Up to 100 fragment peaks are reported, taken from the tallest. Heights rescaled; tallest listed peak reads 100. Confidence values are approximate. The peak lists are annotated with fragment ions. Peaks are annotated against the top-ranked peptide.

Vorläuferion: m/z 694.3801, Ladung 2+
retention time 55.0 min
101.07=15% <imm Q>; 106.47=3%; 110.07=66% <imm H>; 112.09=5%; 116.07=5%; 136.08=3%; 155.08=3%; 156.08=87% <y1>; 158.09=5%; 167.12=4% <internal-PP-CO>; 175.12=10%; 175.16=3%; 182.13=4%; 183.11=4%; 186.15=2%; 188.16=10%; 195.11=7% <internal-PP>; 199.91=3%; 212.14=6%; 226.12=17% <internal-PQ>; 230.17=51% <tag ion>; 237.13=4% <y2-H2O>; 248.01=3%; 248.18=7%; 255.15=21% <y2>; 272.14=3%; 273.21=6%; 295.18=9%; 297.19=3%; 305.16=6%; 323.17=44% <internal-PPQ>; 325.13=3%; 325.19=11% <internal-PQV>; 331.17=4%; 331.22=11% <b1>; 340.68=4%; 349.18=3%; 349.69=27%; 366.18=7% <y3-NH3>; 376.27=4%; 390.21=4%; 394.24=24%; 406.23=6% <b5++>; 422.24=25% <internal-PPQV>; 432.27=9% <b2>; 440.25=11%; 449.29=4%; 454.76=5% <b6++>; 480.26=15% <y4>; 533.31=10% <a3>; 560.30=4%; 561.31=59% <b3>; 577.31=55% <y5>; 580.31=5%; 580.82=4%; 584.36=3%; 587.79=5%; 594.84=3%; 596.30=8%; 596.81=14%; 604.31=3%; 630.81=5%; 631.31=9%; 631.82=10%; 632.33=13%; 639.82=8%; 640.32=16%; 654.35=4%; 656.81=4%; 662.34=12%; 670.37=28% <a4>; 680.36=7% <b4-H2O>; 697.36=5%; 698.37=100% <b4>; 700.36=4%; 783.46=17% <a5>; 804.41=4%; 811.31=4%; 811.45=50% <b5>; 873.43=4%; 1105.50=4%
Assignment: (tmt)-TTEHIPPQVH [firm]
Formula: C59[13C]4H99N16[15N]O18
Error: -0.1 ppm
Bond coverage: 8 of 9
Neutral mass: 1386.746 Da
Termini: one end was not made by the enzyme
Residues whose order the peaks leave open: P7-Q8

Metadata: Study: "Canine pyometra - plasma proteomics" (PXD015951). The material is from Canis lupus familiaris. Sample conditions: material: blood plasma. Digest: trypsin. Mass spectrometer used: Q Exactive Plus.